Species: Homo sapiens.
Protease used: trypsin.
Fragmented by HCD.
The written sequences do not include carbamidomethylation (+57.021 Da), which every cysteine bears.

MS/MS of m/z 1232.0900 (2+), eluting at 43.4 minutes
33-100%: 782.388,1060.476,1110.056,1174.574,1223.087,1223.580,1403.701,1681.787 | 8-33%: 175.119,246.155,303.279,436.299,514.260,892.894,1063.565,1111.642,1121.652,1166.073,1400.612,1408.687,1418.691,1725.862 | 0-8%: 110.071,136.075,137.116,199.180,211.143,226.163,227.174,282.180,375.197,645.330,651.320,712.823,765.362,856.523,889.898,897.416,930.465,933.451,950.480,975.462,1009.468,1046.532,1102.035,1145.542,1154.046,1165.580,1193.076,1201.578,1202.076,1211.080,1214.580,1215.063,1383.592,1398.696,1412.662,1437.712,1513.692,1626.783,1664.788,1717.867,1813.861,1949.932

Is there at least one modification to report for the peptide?
Modifications to report: none.

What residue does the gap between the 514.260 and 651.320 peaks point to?
The residue mass of histidine (H) is 137.059, which matches the gap of 137.060.

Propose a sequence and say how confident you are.
DEIRHWILPQDYDHAQAEAR, very high

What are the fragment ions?
- 175.12: y1
- 246.16: y2
- 375.20: y3
- 645.33: y6
- 782.39: y7
- 897.42: y8
- 1060.48: y9
- 1400.61: y12
- 1513.69: y13
- 1626.78: y14
- 1949.93: y16
- 975.46: y16²⁺
- 1110.06: y18²⁺
- 1174.57: y19²⁺
- 514.26: b4
- 651.32: b5
- 950.48: b7
- 1063.57: b8
- 1403.70: b11
- 1681.79: b13
- 1009.47: b16²⁺
- 765.36: y7-NH3
- 1383.59: y12-NH3
- 1165.58: y19-H2O²⁺
- 1166.07: y19-NH3²⁺
- 933.45: b7-NH3
- 1046.53: b8-NH3
- 1223.09: parent-H2O²⁺
- 1223.58: parent-NH3²⁺
- 199.18: IL-CO internal
- 211.14: LP internal
- 227.17: IL internal
- 110.07: immonium H
- 136.08: immonium Y

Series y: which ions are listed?
y1, y2, y3, y6, y7, y8, y9, y12, y13, y14, y16, y18 and y19.

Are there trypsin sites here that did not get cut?
Cleavage was missed after R4, for a total of 1.

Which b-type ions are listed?
b4, b5, b7, b8, b11, b13 and b16.